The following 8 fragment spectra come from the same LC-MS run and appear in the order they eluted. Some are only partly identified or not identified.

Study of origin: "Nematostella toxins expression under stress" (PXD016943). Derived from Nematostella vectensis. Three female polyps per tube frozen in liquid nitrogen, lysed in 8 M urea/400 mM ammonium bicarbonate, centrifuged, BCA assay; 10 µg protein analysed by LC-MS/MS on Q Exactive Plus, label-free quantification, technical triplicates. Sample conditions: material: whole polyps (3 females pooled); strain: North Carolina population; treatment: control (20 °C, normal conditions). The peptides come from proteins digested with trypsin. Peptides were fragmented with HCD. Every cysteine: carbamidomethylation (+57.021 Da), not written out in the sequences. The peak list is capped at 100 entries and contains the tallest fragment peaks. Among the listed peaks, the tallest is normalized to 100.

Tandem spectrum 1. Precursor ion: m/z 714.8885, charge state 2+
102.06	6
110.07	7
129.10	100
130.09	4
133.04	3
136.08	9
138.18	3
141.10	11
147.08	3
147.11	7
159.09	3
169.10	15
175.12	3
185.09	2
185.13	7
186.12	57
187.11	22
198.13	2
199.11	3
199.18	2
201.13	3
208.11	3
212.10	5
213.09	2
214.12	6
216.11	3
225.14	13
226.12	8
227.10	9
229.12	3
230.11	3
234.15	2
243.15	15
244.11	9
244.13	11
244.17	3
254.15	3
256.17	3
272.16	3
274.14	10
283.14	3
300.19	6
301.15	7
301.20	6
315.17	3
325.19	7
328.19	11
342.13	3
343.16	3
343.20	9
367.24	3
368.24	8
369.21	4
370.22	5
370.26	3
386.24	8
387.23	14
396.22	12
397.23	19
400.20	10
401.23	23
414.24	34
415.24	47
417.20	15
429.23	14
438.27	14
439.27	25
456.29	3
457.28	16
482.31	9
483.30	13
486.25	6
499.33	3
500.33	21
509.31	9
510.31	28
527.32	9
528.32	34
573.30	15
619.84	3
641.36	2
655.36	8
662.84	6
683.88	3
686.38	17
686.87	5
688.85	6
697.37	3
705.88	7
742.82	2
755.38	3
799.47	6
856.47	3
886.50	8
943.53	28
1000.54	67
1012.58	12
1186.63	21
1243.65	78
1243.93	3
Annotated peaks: {"417.20": "y4", "573.30": "y5 +R", "686.38": "y6 +L", "799.47": "y7 +L", "886.50": "y8 +S", "943.53": "y9 +G", "1000.54": "y10 +G", "1186.63": "y11 +W", "1243.65": "y12 +G", "186.12": "b2 +GK", "243.15": "b3 +G", "429.23": "b4 +W", "486.25": "b5 +G", "856.47": "b9", "1012.58": "b10 +R", "619.84": "b12++ +PE", "655.36": "b13++ +A", "102.06": "y1-H2O", "169.10": "b2-NH3", "225.14": "b3-H2O", "226.12": "b3-NH3", "401.23": "a4", "705.88": "precursor-H2O++", "315.17": "int GGSL", "159.09": "immonium W"}
Top candidate: GKGWGGSLLRPEAT (99%)
Share of listed intensity explained: 39%
Backbone bonds with an ion: 11 of 13
Peptide ends: one end was not made by the enzyme
Order not fixed by the main ion series: G1-K2, P11-E12

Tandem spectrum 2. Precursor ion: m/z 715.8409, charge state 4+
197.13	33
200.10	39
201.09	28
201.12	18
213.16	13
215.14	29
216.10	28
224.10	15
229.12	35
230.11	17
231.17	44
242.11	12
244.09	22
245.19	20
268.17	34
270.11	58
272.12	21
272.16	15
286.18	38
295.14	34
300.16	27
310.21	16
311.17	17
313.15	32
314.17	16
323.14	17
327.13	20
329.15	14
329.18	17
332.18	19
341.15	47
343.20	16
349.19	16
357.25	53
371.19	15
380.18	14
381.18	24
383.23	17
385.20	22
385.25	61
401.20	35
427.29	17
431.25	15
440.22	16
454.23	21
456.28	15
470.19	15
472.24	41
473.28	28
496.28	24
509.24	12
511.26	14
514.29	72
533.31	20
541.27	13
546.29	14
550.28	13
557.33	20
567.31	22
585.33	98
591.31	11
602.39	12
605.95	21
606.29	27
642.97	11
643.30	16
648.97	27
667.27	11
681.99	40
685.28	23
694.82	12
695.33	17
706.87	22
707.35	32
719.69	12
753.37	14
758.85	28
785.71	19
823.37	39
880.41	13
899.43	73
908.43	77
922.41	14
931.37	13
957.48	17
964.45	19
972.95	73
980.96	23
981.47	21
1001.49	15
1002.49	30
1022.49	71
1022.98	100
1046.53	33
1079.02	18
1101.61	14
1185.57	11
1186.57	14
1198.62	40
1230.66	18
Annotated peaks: {"533.31": "y5", "694.82": "y12++", "758.85": "y13++ +Q", "823.37": "y14++ +E", "908.43": "y16++ +GL", "605.95": "y16+++", "972.95": "y17++ +E", "648.97": "y17+++", "1022.49": "y18++ +V", "681.99": "y18+++", "1079.02": "y19++ +I", "719.69": "y19+++", "753.37": "y20+++ +T", "1186.57": "y21++ +N", "1002.49": "y9-H2O", "606.29": "y11-NH3++", "270.11": "b3-H2O", "341.15": "b4-H2O", "470.19": "b5-H2O", "685.28": "b7-H2O", "230.11": "int GTA", "300.16": "int EGL", "311.17": "int NTI-H2O", "329.18": "int NTI", "371.19": "int LEQ", "695.33": "y12++ 13C", "1022.98": "y18++ 13C"}
Top candidate: EGTAENTIVEGLEQCHATDRDTSGIR selected as M+1 (90%)
Share of listed intensity explained: 33%
Backbone bonds with an ion: 10 of 25
Order not fixed by the main ion series: E1-E5, G11-L12, C15-D21, T22-R26

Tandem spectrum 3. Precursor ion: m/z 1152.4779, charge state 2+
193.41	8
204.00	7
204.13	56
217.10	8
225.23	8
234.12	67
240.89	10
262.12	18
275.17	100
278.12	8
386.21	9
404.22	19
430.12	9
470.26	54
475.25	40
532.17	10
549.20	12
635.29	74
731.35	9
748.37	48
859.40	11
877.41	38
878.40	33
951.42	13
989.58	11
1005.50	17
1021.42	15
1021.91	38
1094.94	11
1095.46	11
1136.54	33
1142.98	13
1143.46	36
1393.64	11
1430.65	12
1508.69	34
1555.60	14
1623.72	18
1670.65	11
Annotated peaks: {"204.13": "y2 +GK", "275.17": "y3 +A", "404.22": "y4 +E", "475.25": "y5 +A", "635.29": "y6 +C", "748.37": "y7 +I", "877.41": "y8 +E", "1005.50": "y9 +K", "1136.54": "y10 +M", "1393.64": "y12 +EQ", "1508.69": "y13 +D", "1623.72": "y14 +D", "1021.42": "y18++", "1094.94": "y19++ +F", "262.12": "b2 +NF", "549.20": "b5 +GDD", "1555.60": "b13", "386.21": "y4-H2O", "731.35": "y7-NH3", "859.40": "y8-H2O", "532.17": "b5-NH3", "234.12": "a2", "1142.98": "precursor-H2O++", "1143.46": "precursor-NH3++", "1021.91": "y18++ 13C"}
Top candidate: NFGDDMDDEQMKEICAEAGK selected as M+1 (99%)
Share of listed intensity explained: 79%
Backbone bonds with an ion: 15 of 19
Order not fixed by the main ion series: G3-D5, E9-Q10, G19-K20

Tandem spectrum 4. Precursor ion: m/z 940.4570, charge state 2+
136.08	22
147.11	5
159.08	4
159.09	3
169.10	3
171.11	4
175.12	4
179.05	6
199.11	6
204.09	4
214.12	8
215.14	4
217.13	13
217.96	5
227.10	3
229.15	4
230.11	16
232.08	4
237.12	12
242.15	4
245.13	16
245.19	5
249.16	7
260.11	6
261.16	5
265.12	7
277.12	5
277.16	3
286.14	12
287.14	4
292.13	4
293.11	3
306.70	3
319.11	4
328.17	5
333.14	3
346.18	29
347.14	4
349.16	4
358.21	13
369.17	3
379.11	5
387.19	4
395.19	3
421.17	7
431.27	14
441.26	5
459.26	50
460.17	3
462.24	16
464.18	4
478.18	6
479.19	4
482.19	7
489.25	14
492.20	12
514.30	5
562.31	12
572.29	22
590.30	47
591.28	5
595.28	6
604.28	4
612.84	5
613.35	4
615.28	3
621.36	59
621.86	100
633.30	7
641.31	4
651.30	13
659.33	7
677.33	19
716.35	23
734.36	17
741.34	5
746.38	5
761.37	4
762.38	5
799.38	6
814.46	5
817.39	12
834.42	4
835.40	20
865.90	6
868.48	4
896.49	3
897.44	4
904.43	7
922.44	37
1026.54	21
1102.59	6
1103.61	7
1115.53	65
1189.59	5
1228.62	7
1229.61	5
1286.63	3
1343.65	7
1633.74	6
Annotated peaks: {"147.11": "y1 +K", "761.37": "y7", "1115.53": "y11", "1228.62": "y12 +I", "1343.65": "y13 +D", "265.12": "b2 +TY", "651.30": "b6", "1633.74": "b16", "229.15": "y2-NH3", "799.38": "y16-NH3++", "633.30": "b6-H2O", "746.38": "b7-H2O", "237.12": "a2", "136.08": "immonium Y", "762.38": "y7 13C"}
Top candidate: TYGTLDIPEGAVGDDEVK selected as M+1 (50%) or another sequence or form (50%)

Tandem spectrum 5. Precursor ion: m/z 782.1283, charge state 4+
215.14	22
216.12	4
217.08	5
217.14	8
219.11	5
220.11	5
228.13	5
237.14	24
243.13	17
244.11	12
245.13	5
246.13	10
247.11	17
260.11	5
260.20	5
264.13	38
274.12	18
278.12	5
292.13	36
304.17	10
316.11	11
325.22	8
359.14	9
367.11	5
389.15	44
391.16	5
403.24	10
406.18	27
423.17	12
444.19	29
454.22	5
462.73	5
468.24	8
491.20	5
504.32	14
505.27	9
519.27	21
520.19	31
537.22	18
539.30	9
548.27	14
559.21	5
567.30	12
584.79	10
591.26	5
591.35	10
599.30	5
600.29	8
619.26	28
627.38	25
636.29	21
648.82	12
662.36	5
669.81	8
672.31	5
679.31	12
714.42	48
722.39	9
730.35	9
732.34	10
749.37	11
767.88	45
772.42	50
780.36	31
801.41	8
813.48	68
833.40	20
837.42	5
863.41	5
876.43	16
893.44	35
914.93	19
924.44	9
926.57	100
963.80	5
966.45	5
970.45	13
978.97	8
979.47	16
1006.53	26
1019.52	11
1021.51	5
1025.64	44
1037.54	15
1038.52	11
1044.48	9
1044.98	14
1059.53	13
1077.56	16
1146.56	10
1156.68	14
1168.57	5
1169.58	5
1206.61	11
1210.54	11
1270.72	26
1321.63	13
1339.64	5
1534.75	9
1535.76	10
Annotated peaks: {"260.20": "y2 +LK", "504.32": "y4 +PF", "591.35": "y5 +S", "722.39": "y6 +M", "837.42": "y7 +D", "966.45": "y8 +E", "1210.54": "y10 +DE", "669.81": "y11++ +K", "1534.75": "y13 +PV", "767.88": "y13++", "833.40": "y14++ +M", "914.93": "y15++ +Y", "978.97": "y16++ +Q", "1044.48": "y17++ +M", "863.41": "y21+++", "237.14": "b2 +VH", "924.44": "b8", "462.73": "b8++", "1037.54": "b9 +L", "519.27": "b9++", "1168.57": "b10 +M", "584.79": "b10++", "648.82": "b11++ +Q", "730.35": "b12++ +Y", "970.45": "y16-NH3++", "1019.52": "b9-H2O", "325.22": "int PVK", "423.17": "int MQY", "979.47": "y16++ 13C", "1044.98": "y17++ 13C", "1169.58": "b10 13C", "1535.76": "y13 13C"}
Top candidate: VHTKAEEELMQYMPVKDEEDMSPFLK selected as M+1 (99%)
Share of listed intensity explained: 25%
Backbone bonds with an ion: 16 of 25
Order not fixed by the main ion series: V1-H2, T3-A5, P14-V15, D17-E18, P23-F24, L25-K26

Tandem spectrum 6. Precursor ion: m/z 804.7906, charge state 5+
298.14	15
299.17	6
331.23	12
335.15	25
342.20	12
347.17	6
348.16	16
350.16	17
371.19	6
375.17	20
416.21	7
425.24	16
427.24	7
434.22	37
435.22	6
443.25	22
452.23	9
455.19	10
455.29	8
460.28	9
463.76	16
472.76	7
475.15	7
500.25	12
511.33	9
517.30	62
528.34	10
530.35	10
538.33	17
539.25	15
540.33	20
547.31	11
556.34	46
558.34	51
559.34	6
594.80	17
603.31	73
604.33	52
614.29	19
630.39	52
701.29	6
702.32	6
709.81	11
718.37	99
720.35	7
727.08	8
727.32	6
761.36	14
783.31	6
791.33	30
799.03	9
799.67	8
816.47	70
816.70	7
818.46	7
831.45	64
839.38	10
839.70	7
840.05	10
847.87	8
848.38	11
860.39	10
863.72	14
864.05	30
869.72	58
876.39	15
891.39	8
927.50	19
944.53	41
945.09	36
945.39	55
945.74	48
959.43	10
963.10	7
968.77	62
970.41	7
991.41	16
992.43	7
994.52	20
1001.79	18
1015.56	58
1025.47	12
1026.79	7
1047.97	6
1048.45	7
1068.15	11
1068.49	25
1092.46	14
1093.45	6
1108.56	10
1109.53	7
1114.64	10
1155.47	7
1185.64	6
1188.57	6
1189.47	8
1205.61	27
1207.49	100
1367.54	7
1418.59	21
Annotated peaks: {"331.23": "y3 +LAK", "460.28": "y4 +E", "517.30": "y5 +G", "630.39": "y6 +I", "816.47": "y7 +W", "944.53": "y8 +Q", "472.76": "y8++", "1015.56": "y9 +A", "1114.64": "y10 +V", "452.23": "b5", "539.25": "b6 +S", "1047.97": "b20++", "869.72": "b25+++", "945.09": "b27+++ +PE", "968.77": "b28+++ +A", "1001.79": "b29+++ +V", "1025.47": "b30+++ +A", "1068.15": "b31+++ +Q", "443.25": "y4-NH3", "927.50": "y8-NH3", "463.76": "y8-H2O++", "434.22": "b5-H2O", "298.14": "int PEA", "299.17": "int NLA", "1068.49": "b31+++ 13C"}
Top candidate: GGLSHSPQMEVSDREGENLAHAGSCPEAVAQWIGELAK selected as M+2 (85%) or another sequence or form (15%)
Share of listed intensity explained: 34%
Backbone bonds with an ion: 13 of 37
Order not fixed by the main ion series: G1-H5, P7-A20, H21-C25, P26-E27, L36-K38

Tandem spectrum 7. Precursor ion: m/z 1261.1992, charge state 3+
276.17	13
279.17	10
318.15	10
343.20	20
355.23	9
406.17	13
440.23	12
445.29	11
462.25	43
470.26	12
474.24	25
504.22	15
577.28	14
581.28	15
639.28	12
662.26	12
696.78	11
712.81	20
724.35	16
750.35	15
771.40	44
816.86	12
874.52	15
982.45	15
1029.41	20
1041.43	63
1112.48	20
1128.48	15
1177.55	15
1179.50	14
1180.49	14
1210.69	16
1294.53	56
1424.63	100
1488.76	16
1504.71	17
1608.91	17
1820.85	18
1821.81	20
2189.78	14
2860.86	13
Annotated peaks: {"276.17": "y2 +TR", "462.25": "y3 +W", "577.28": "y4 +D", "724.35": "y5 +F", "1041.43": "y8 +SDD", "1112.48": "y9 +A", "1424.63": "y12 +PNT", "712.81": "y12++", "1179.50": "b10", "1294.53": "b11 +D"}
Top candidate: CPPLTSCSFEDPQLCGYTNEPNTASDDFDWTR selected as M+1 (85%) or another sequence or form (15%)
Share of listed intensity explained: 43%
Backbone bonds with an ion: 9 of 31
Order not fixed by the main ion series: C1-E10, P12-E20, P21-T23, S25-D27, T31-R32

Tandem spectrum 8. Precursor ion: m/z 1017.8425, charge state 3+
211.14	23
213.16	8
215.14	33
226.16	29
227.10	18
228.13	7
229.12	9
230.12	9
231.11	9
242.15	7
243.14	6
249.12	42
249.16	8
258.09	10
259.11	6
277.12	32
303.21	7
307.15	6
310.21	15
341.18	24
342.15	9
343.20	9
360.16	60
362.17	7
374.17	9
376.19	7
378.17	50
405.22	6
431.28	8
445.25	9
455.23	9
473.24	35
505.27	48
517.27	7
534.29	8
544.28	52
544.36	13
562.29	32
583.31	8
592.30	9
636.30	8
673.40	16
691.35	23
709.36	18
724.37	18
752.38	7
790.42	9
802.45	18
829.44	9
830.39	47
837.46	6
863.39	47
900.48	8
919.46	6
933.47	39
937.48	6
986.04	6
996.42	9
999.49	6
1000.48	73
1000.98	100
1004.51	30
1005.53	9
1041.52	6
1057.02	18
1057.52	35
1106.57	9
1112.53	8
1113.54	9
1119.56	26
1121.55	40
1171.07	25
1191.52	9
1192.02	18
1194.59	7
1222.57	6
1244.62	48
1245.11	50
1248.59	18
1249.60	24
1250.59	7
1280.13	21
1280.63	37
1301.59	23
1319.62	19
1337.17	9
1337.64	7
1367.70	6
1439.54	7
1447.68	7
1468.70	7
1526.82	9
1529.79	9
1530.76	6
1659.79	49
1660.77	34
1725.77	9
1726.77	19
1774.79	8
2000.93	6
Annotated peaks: {"303.21": "y2 +KR", "431.28": "y3 +Q", "544.36": "y4 +L", "673.40": "y5 +E", "802.45": "y6 +E", "933.47": "y7 +M", "1004.51": "y8 +A", "1119.56": "y9 +D", "1248.59": "y10 +E", "1319.62": "y11 +A", "1447.68": "y12 +Q", "1659.79": "y14 +PD", "830.39": "y14++", "1774.79": "y15 +D", "1000.48": "y17++ +PK", "1057.02": "y18++ +L", "1121.55": "y19++ +E", "1171.07": "y20++ +V", "1244.62": "y21++ +F", "1280.13": "y22++ +A", "277.12": "b2 +EF", "378.17": "b3 +T", "562.29": "b5 +LA", "709.36": "b6 +F", "937.48": "b8 +VE", "1112.53": "y19-H2O++", "259.11": "b2-H2O", "360.16": "b3-H2O", "473.24": "b4-H2O", "544.28": "b5-H2O", "691.35": "b6-H2O", "790.42": "b7-H2O", "919.46": "b8-H2O", "1301.59": "b23-NH3++", "249.12": "a2", "211.14": "int LP", "215.14": "int TL", "226.16": "int PK", "229.12": "int VE", "242.15": "int LQ", "243.14": "int EL", "341.18": "int PKD", "376.19": "int FVE", "1057.52": "y18++ 13C", "1249.60": "y10 13C", "1280.63": "y22++ 13C"}
Top candidate: EFTLAFVELPKDPDQAEDAMEELQKR selected as M+2 (99%)
Share of listed intensity explained: 62%
Backbone bonds with an ion: 21 of 25
Order not fixed by the main ion series: E1-F2, P10-K11, P13-D14, K25-R26